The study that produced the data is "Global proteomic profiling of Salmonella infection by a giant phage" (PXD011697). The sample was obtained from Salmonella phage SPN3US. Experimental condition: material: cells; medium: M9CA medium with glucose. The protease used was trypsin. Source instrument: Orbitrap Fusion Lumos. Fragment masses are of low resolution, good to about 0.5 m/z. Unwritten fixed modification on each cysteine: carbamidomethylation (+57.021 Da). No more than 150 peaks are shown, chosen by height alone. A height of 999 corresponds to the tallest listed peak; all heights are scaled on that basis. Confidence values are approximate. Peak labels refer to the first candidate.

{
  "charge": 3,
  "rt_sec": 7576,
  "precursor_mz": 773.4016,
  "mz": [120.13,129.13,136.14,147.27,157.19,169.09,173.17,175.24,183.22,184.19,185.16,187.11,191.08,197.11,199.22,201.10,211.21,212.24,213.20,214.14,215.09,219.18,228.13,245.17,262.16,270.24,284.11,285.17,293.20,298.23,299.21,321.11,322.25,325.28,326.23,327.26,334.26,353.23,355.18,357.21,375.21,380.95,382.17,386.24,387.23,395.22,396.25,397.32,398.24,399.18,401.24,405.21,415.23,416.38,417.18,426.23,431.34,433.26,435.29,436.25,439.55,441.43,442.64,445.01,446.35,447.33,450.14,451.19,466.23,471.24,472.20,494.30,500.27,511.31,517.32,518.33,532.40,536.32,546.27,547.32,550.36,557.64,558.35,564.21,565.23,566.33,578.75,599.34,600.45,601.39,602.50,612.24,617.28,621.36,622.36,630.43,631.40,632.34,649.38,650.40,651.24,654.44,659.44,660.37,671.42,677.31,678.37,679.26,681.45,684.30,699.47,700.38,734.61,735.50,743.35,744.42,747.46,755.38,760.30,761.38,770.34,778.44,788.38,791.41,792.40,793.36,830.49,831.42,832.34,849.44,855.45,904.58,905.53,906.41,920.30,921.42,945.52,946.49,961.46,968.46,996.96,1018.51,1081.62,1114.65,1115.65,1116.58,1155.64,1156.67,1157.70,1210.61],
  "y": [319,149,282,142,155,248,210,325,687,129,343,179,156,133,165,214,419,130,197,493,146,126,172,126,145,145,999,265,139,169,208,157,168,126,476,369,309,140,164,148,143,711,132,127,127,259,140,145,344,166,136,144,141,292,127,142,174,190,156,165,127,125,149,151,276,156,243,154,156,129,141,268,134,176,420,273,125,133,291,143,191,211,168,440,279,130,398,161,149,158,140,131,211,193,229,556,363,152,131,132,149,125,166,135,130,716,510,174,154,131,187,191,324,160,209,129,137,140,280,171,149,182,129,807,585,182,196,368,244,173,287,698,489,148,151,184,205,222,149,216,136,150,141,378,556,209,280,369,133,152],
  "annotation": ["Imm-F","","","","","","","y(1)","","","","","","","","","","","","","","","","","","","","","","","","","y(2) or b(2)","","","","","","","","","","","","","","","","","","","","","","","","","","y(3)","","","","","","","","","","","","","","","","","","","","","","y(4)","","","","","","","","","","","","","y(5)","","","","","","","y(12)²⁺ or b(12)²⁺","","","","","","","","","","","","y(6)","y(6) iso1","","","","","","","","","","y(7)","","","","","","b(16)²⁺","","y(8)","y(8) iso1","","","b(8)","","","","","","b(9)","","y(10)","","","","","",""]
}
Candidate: [Carbamyl]-MFENITAAPADPILGLADLFR, 70%
Precursor neutral mass: 2317.183 Da